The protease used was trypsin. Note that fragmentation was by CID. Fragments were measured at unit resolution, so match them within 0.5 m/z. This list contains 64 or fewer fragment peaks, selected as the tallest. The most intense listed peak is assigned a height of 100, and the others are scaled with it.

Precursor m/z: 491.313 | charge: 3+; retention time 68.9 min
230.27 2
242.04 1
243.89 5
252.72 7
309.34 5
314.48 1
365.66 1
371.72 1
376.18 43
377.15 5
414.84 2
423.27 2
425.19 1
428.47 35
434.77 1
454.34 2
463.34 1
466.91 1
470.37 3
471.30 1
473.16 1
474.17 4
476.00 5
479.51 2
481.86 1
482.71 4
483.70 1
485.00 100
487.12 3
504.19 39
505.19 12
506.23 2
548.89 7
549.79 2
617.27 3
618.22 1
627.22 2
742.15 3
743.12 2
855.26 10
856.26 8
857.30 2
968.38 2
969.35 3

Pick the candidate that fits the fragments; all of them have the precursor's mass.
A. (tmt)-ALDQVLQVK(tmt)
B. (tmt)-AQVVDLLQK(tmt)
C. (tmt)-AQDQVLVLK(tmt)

B, which is (tmt)-AQVVDLLQK(tmt). Matched b and y ions by option: 1 for A, 12 for B and 1 for C.

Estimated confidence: almost certain, 99%
Assignments: 252.72 [y2^2], 309.34 [y3^2], 376.18 [y1], 377.15 [y1 isotope], 423.27 [y5^2], 428.47 [b6^2], 485.00 [b7^2], 487.12 [y2-17], 504.19 [y2], 505.19 [y2 isotope], 548.89 [b8^2], 617.27 [y3], 618.22 [y3 isotope], 742.15 [b5], 743.12 [b5 isotope], 855.26 [b6], 968.38 [b7]